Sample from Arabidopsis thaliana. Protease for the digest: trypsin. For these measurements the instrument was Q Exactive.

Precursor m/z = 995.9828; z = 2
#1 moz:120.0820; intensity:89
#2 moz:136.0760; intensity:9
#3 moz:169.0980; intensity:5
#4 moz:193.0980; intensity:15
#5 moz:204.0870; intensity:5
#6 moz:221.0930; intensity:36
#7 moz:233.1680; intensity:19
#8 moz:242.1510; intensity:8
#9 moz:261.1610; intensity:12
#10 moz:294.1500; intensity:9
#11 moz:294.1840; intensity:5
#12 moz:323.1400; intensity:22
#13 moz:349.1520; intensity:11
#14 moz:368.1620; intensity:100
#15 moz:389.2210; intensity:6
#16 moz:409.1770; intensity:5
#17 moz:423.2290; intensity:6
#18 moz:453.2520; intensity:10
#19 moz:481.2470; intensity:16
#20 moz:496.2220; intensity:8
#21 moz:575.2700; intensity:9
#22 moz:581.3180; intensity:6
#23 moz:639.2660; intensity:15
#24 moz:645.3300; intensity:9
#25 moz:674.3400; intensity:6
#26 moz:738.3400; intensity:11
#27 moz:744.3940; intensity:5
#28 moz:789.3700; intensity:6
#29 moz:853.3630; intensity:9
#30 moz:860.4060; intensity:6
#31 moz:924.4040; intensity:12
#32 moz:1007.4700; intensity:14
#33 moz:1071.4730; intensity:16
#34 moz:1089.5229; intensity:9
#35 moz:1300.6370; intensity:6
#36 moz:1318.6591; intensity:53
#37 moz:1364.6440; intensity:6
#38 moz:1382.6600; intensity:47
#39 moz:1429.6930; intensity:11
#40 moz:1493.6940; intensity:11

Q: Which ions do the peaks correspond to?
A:
| m/z | ion |
|---|---|
| 294.1500 | y(2) |
| 409.1770 | y(3) |
| 639.2660 | y(5) |
| 738.3400 | y(6) |
| 853.3630 | y(7) |
| 924.4040 | y(8) |
| 1071.4730 | y(9) |
| 1382.6600 | y(12) |
| 221.0930 | b(2) |
| 368.1620 | b(3) |
| 481.2470 | b(4) |
| 575.2700 | y(5)-64 |
| 674.3400 | y(6)-64 |
| 789.3700 | y(7)-64 |
| 860.4060 | y(8)-64 |
| 1007.4700 | y(9)-64 |
| 1318.6591 | y(12)-64 |
| 1364.6440 | y(12)-18 |
| 1493.6940 | y(13)-17 |
| 193.0980 | a(2) |
| 453.2520 | a(4) |
| 233.1680 | int. FI-28 |
| 242.1510 | int. IQ |
| 261.1610 | int. FI |
| 389.2210 | int. FIQ |
| 645.3300 | int. PTIFAD |
| 120.0820 | imm(F) |
| 136.0760 | imm(Y) |

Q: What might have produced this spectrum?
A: GYFIQPTIFADVTEDM[Oxidation]K
Assignment confidence: 99%

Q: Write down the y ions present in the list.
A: y2, y3, y5, y6, y7, y8, y9 and y12.

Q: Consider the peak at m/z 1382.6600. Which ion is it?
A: m/z 1382.6600 is due to y(12), that is, the last 12 residues (PTIFADVTEDMK), charge 1+.